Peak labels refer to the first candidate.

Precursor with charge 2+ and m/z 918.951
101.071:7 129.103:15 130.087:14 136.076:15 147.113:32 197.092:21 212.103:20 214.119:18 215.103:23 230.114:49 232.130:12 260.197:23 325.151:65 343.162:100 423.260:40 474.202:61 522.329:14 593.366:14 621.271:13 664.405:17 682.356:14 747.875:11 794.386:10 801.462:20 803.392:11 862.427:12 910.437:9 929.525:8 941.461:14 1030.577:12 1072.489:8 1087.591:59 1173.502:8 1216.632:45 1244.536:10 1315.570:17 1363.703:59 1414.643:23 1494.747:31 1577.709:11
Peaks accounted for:
y1 +K 147.11
y2 +L 260.20
y3 +Y 423.26
y4 +V 522.33
y5 +A 593.37
y6 +A 664.41
y7 +H 801.46
y8 +Q 929.53
y9 +T 1030.58
y10 +G 1087.59
y11 +E 1216.63
y12 +F 1363.70
y12²⁺ 682.36
y13 +M 1494.75
y13²⁺ 747.88
y15²⁺ +TQ 862.43
b2 +[Acetyl]-AT 215.10
b3 +Q 343.16
b4 +M 474.20
b5 +F 621.27
b10 1173.50
b11 +A 1244.54
b12 +A 1315.57
b13 +V 1414.64
b14 +Y 1577.71
y1-H2O 129.10
y1-NH3 130.09
y14-NH3²⁺ 803.39
b2-H2O 197.09
b3-H2O 325.15
p-NH3²⁺ 910.44
internal TQ-H2O 212.10
internal TQ 230.11
Imm-Q 101.07
Imm-Y 136.08
Candidates, best first: {"[Acetyl]-ATQMFEGTQHAAVYLK": "99%"}
Formula: C82H125N21O25S; Theoretical neutral mass: 1835.8876 Da; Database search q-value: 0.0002; Protein's organism: Gallus gallus; Residues the ladder does not order: none

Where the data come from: Sample details: organism: Gallus gallus; fraction: high-pH fraction 7. Protein digestion was performed with trypsin. Instrument and fragmentation method: Q Exactive, HCD.